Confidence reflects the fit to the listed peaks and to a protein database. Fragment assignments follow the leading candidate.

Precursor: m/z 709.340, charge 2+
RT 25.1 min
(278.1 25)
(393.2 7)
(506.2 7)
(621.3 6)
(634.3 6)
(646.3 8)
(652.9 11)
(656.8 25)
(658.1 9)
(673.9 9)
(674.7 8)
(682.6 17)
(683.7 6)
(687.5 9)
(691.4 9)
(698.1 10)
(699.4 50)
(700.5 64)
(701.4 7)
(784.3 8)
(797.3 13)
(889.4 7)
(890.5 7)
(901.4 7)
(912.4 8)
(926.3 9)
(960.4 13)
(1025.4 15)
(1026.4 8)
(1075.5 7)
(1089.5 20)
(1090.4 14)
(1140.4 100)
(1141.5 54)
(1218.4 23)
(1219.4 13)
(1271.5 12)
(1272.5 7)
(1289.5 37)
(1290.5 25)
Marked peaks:
* 278.1 = y2 +MK
* 393.2 = y3 +D
* 506.2 = y4 +I
* 634.3 = y5 +Q
* 797.3 = y6 +Y
* 926.3 = y7 +E
* 1089.5 = y8 +Y
* 1218.4 = y9 +E
* 1289.5 = y10 +A
* 621.3 = b5
* 784.3 = b6 +Y
* 912.4 = b7 +Q
* 1025.4 = b8 +I
* 1140.4 = b9 +D
* 1271.5 = b10 +M
* 700.5 = precursor-H2O++
* 1026.4 = b8 isotope
* 1090.4 = y8 isotope
* 1141.5 = b9 isotope
* 1219.4 = y9 isotope
* 1290.5 = y10 isotope
Interpretation: KAEYEYQIDMK
Assignment confidence: 99%
Competing matches: n/a
Molecular formula: C63H96N14O21S
Calculated monoisotopic mass: 1416.6595 Da
Explained intensity: 68%
Precursor neutral mass: 1416.665 Da

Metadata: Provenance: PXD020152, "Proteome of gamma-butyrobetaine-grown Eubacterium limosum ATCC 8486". The sample originates from Eubacterium limosum. Conditions of this sample: strain: ATCC 8486; genome: CP019962.1; material: cells; treatment: gamma-butyrobetaine as growth substrate; dose: 50 mM; medium: defined anaerobic low salt medium. Digestion was done with trypsin. The instrument in this experiment was Orbitrap Fusion. Fragment tolerance: 0.5 m/z.